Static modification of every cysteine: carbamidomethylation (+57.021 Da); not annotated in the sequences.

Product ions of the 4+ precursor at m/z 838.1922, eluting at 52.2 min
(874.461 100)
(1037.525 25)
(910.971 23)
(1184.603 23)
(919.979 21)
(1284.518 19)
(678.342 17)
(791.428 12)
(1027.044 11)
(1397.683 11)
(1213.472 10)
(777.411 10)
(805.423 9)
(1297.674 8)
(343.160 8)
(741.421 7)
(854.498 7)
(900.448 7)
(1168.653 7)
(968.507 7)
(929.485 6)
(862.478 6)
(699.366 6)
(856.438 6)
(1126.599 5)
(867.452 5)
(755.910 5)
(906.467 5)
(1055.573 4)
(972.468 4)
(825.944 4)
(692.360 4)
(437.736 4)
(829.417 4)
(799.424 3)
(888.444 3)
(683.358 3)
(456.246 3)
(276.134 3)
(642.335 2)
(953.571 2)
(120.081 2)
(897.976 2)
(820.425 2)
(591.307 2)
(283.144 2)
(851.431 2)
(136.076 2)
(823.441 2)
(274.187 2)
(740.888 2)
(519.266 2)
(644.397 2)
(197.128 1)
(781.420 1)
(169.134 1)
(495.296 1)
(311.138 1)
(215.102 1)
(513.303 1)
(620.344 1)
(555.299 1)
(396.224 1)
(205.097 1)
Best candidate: DVQLPFPGHGHVILASTSPVLFYPVSSTEVR
Confidence: 0.90
Monoisotopic mass: 3348.7507 Da | Mass error: -3.3 ppm | Cleavages seen: 14 of 30 | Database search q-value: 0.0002 | Protein: Squalene monooxygenase (PPAR00522_LOCUS14785, A0A7S0YK51) | Protein positions: 226-256 | Residues whose order the peaks leave open: D1-V2, P5-I13, S16-V20, S27-E29, V30-R31
Assignments: 120.081 = F immonium; 136.076 = Y immonium; 169.134 = int PV-CO; 197.128 = int PV; 215.102 = b2; 274.187 = y2; 283.144 = int FY-CO; 311.138 = int FY; 343.160 = b3; 437.736 = y8^2; 456.246 = b4; 519.266 = y9^2; 591.307 = y5; 620.344 = int PVLFY; 678.342 = y6; 699.366 = b13^2; 755.910 = b14^2; 777.411 = y7; 791.428 = b15^2; 825.944 = b16-H2O^2; 874.461 = y8; 919.979 = b18-H2O^2; 968.507 = b19-H2O^2; 1027.044 = b20^2; 1037.525 = y9; 1184.603 = y10; 1297.674 = y11

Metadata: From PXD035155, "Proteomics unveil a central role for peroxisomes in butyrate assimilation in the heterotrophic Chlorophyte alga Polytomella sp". The sample was obtained from Polytomella sp. SAG 198.80. Conditions of this sample: strain: SAG 198.80; material: cells; medium: HAP medium with acetate (1 gC/L); time: exponential growth phase. Digested with trypsin. The mass spectrometer was Q Exactive HF.